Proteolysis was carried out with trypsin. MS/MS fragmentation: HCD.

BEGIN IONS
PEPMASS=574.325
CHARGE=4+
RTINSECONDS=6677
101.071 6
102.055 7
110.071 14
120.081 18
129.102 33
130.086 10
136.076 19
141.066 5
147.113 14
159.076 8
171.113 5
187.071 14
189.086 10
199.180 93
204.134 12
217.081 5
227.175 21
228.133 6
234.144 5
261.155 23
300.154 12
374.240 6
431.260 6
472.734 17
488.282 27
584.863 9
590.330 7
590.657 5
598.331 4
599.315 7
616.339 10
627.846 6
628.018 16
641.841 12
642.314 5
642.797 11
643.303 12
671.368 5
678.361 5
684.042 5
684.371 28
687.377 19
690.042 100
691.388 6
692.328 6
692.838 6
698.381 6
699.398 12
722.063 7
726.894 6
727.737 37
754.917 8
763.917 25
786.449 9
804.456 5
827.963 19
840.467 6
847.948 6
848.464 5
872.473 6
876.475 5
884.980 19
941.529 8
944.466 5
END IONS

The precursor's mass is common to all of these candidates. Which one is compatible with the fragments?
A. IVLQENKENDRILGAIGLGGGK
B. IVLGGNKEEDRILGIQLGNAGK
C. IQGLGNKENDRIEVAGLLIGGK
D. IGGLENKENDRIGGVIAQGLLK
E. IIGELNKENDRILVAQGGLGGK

Answer: E

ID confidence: 99%
Identified fragments: 690.042 (y20+++), 199.180 (a2), 727.737 (y21+++), 129.102 (y1-H2O), 488.282 (y6), 763.917 (y15++), 261.155 (y3), 227.175 (b2), 827.963 (y16++), 687.377 (y8), 884.980 (y17++), 628.018 (y18+++), 187.071 (int GE), 147.113 (y1), 300.154 (int IGE), 641.841 (b11++), 204.134 (y2), 699.398 (y14++), 130.086 (y1-NH3), 616.339 (y7), 584.863 (y12++), 786.449 (y9), 941.529 (y18++), 754.917 (b13++), 159.076 (int GE-CO), 599.315 (y7-NH3), 590.330 (y17+++), 102.055 (Imm-E), 431.260 (y5), 374.240 (y4), 698.381 (b12++), 101.071 (Imm-Q), 228.133 (int LN), 171.113 (int IG), 876.475 (y17-NH3++), 804.456 (b14++)